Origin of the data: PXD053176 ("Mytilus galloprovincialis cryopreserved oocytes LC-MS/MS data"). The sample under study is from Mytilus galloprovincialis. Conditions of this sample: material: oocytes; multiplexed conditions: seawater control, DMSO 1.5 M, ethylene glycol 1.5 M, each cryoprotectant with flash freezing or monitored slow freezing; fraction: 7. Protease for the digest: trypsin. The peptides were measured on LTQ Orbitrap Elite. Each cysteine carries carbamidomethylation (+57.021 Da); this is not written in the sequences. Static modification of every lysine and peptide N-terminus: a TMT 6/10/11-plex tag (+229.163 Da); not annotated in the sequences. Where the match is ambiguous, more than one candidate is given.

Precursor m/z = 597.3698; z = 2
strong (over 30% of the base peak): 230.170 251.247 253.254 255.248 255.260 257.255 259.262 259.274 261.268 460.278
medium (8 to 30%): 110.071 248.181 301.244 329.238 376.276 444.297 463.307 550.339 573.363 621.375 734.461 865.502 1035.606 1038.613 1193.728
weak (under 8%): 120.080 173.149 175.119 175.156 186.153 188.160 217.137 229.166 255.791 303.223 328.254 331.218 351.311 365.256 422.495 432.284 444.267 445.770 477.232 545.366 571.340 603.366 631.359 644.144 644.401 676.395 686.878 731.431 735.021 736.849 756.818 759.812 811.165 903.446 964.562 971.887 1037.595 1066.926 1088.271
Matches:
  VMIASSK: 99%
PTMs: only the fixed ones | Formula: C47[13C]8H98N10[15N]2O14S | Theoretical neutral mass: 1192.7255 Da | Precursor error: -0.4 ppm | Explained intensity: 31% | Bonds covered: 6 of 6 | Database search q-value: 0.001 | From protein: RRM domain-containing protein (MGAL_10B062529, A0A8B6EXY4) | Position in protein: 97-103 | Order not shown by the fragments: none
Interpreted peaks:
- 230.170: tag ion
- 301.244: a1
- 329.238: b1
- 376.276: y1
- 432.284: a2
- 460.278: b2
- 463.307: y2
- 545.366: a3
- 550.339: y3
- 573.363: b3
- 603.366: y4-H2O
- 621.375: y4
- 644.401: b4
- 731.431: b5
- 734.461: y5
- 865.502: y6
- 1193.728: precursor